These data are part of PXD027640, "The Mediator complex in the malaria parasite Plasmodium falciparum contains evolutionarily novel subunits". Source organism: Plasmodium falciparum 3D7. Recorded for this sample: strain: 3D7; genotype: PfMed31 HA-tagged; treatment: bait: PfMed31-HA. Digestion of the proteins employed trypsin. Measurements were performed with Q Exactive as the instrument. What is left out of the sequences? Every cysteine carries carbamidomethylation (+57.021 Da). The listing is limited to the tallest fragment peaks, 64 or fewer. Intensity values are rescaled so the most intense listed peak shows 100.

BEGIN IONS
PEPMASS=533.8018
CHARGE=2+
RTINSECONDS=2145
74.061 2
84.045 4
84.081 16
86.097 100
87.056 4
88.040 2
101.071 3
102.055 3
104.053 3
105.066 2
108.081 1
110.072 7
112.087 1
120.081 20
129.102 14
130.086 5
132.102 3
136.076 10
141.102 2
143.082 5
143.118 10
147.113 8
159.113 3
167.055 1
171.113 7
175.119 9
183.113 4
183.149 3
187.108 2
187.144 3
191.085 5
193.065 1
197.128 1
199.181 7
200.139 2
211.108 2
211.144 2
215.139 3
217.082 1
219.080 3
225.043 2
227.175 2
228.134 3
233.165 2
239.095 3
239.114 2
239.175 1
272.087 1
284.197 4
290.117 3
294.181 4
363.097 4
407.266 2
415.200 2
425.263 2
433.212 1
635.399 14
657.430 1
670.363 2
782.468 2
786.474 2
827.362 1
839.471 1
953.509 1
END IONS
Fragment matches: 74.061 imm. T; 84.081 imm. K-NH3; 86.097 imm. L/I; 87.056 imm. N; 104.053 imm. M; 120.081 imm. F; 129.102 y1-H2O+; 130.086 y1-NH3+; 147.113 y1+; 187.144 internal TL-CO; 191.085 internal SM-CO; 197.128 internal TL-H2O; 199.181 internal LI-CO; 200.139 a2+; 211.108 b2-NH3+; 215.139 internal TL; 219.080 internal SM; 227.175 internal LI; 228.134 b2+; 294.181 y2+; 407.266 y3+; 433.212 internal SMTL; 839.471 y7+; 953.509 y8+
Peptide matches:
  INSMTLIFK [secure, 99%]
Formula: C49H83N11O13S; Monoisotopic mass: 1065.5893 Da; Mass error: -0.2 ppm; Bond coverage: 5 of 8; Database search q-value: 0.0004; Protein match: RNA-binding protein, putative (PF3D7_0728900, C0H4P9); Precursor neutral mass: 1065.589 Da; Order taken from the database: S3-L6